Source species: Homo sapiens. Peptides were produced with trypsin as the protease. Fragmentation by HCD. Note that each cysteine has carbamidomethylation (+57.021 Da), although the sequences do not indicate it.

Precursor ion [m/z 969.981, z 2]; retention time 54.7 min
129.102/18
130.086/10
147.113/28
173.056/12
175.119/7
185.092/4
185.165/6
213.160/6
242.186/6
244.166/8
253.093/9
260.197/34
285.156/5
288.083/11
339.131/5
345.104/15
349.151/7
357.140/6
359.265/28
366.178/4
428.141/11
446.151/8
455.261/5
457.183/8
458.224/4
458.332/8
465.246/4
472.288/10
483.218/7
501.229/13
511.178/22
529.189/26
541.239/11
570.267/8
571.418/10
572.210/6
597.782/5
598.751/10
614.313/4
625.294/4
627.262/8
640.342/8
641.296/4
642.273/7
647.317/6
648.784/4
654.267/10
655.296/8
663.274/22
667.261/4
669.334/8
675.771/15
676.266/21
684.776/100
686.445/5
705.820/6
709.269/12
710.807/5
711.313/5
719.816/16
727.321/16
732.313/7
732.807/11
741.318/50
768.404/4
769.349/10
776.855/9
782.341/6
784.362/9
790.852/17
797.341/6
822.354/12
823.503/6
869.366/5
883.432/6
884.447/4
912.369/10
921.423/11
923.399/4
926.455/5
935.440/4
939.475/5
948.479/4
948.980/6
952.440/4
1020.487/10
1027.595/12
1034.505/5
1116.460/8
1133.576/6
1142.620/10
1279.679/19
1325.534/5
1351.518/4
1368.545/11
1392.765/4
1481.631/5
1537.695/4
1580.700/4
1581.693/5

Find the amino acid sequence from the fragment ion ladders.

Precursor record: m/z 969.981 | charge 2+ | neutral mass 1937.947 Da.

y series, reading in from the C-terminus, initial value water plus a proton (19.018):
y1 147.113: +128.095 = K
y2 260.197: +113.084 = L/I
y3 359.265: +99.068 = V
y4 458.332: +99.067 = V
y5 571.418: +113.086 = L/I
y6 686.445: +115.027 = D
y7 823.503: +137.058 = H
y9 1027.595: +204.092 = a gap, perhaps F + G
y10 1142.620: +115.025 = D
y11 1279.679: +137.059 = H
y12 1392.765: +113.086 = L/I
Interval from the last y ion to the full peptide (MH+): 546.19 = an unresolved gap

With a proton (1.007) as the starting point, the b ladder from the N-terminus reads:
b? 173.056: +172.049 = a gap, perhaps D + G
b? 288.083: +115.027 = D
b? 345.104: +57.021 = G
b? 446.151: +101.047 = T
b? 797.341: +351.190 = an unresolved gap
b? 912.369: +115.028 = D
b? 1116.460: +204.091 = a gap, perhaps F + G
b? 1368.545: +252.085 = a gap, perhaps D + H
b? 1481.631: +113.086 = L/I
b? 1580.700: +99.069 = V
From the last b ion to the whole peptide (MH+, less water): 340.24 = an unresolved gap

From b 446.151, y 1392.765 and the neutral mass: 101.05 = T

What the steps support is [172.049 Da]DGTTLHD[204.091 Da]HDLVVLK; they leave the rest open. L is written for L/I.

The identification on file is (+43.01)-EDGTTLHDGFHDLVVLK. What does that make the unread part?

172.049 Da is (+43.01)-E, whose residues add up to 172.048.
204.091 Da is GF, whose residues add up to 204.090.
Calculated mass 1937.948 Da; observed 1937.947 Da.

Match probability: 0.99
Fragment ions: 129.102 [y1-H2O], 130.086 [y1-NH3], 147.113 [y1], 173.056 [b1], 185.165 [internal LV-CO], 213.160 [internal LV], 242.186 [y2-H2O], 253.093 [internal HD], 260.197 [y2], 288.083 [b2], 345.104 [b3], 359.265 [y3], 366.178 [internal LHD], 428.141 [b4-H2O], 446.151 [b4], 457.183 [internal HDGF], 458.332 [y4], 465.246 [internal HDLV], 529.189 [b5-H2O], 571.418 [y5], 627.262 [b11 2+], 640.342 [y11 2+], 642.273 [b6-H2O], 675.771 [b12-H2O 2+], 684.776 [b12 2+], 686.445 [y6], 732.313 [b13-H2O 2+], 741.318 [b13 2+], 769.349 [a7], 790.852 [b14 2+], 797.341 [b7], 823.503 [y7], 912.369 [b8], 1027.595 [y9], 1116.460 [b10], 1142.620 [y10], 1279.679 [y11], 1368.545 [b12], 1392.765 [y12], 1481.631 [b13], 1580.700 [b14], 1581.693 [b14 M+1]